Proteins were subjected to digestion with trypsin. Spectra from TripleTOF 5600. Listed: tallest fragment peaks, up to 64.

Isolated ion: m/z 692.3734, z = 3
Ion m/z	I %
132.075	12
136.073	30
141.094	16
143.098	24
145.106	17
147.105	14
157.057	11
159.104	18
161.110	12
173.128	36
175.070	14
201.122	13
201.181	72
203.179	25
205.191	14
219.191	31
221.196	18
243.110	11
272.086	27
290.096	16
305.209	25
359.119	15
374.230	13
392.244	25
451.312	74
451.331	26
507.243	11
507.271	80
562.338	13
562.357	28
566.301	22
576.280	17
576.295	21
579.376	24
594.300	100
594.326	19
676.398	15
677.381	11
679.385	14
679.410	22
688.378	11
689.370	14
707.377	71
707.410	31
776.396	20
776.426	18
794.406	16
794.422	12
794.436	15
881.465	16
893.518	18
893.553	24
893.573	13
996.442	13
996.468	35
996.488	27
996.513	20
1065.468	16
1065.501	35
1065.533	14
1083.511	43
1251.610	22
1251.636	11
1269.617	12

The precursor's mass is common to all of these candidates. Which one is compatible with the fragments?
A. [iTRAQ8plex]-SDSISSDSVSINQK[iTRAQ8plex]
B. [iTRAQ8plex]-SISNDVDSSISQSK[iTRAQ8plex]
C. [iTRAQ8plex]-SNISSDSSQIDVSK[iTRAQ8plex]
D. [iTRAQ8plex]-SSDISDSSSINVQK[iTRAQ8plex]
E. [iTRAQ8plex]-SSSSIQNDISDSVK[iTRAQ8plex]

Pick A, [iTRAQ8plex]-SDSISSDSVSINQK[iTRAQ8plex]. Compare the matched b and y ions: 12 for A, 2 for B, 2 for C, 8 for D and 3 for E.

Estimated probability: 0.99
Peaks accounted for: 451.312 -> y1; 579.376 -> y2; 893.553 -> y5; 392.244 -> b1; 507.271 -> b2; 594.300 -> b3; 707.377 -> b4; 794.422 -> b5; 881.465 -> b6; 996.488 -> b7; 1083.511 -> b8; 1269.617 -> b10; 562.357 -> y2-NH3; 676.398 -> y3-NH3; 776.426 -> y12-NH3++; 576.295 -> b3-H2O; 689.370 -> b4-H2O; 776.396 -> b5-H2O; 1065.501 -> b8-H2O; 1251.610 -> b10-H2O; 566.301 -> a3; 173.128 -> int. SI-CO; 175.070 -> int. SS; 201.122 -> int. SI; 243.110 -> int. NQ; 272.086 -> int. SSD-H2O; 290.096 -> int. SSD